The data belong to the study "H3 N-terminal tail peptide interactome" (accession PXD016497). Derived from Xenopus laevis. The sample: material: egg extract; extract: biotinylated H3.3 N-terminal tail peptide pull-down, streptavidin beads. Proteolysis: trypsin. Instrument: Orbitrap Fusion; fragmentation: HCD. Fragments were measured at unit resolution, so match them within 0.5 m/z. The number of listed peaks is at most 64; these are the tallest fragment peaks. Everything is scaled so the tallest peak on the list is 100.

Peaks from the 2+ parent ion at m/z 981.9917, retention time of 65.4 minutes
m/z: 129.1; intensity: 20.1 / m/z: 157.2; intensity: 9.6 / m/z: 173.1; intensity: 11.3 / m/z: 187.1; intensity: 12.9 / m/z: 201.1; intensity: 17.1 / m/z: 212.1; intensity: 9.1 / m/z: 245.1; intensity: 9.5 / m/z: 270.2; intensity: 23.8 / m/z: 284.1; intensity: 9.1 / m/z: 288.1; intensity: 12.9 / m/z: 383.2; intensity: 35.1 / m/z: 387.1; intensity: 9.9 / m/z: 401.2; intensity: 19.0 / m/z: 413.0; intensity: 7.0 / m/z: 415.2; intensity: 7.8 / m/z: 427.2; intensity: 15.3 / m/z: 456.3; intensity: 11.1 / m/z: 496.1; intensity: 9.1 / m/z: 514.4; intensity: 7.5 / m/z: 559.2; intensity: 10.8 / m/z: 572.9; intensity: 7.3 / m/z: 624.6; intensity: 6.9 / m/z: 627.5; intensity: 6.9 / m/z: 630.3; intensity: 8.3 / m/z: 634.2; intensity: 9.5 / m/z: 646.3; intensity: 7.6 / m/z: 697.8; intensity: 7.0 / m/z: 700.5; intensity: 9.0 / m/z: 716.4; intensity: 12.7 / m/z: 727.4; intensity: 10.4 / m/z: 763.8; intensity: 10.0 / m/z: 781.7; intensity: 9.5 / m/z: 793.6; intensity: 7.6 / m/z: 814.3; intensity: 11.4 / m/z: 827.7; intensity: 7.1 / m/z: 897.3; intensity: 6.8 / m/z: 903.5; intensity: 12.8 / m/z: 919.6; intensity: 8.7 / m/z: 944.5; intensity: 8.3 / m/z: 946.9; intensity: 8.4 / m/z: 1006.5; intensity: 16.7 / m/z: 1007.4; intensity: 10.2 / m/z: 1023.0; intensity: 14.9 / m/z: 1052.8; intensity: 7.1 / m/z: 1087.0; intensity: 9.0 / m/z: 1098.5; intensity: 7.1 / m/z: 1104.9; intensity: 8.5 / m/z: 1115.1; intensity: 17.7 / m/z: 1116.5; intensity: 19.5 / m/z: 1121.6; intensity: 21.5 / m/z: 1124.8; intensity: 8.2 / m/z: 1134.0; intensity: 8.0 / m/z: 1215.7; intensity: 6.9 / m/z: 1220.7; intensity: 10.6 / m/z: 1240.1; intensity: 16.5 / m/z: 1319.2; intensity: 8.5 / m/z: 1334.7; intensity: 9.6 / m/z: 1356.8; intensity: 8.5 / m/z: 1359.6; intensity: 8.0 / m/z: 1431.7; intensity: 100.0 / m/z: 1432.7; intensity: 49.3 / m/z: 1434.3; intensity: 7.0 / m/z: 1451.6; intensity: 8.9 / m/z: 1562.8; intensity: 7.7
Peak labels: 157.2 y1-H2O, 173.1 a2, 201.1 b2, 270.2 y2-H2O or b3-H2O, 288.1 b3 or y2, 383.2 b4-H2O, 401.2 b4, 514.4 b5-H2O, 559.2 y5, 646.3 y6, 716.4 y14²⁺, 727.4 y7-H2O, 919.6 y9, 1006.5 y10, 1007.4 y10 13C, 1121.6 y11, 1334.7 y13, 1431.7 y14, 1432.7 y14 13C, 1562.8 y15
Peptide: TVSLMPNVDSSSVSPSSIR (high, 95%)
PTMs: none | Elemental formula: C81H139N23O31S | Monoisotopic mass: 1961.9728 Da | Matched intensity: 48% | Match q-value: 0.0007 | Observed mass: 1961.969 Da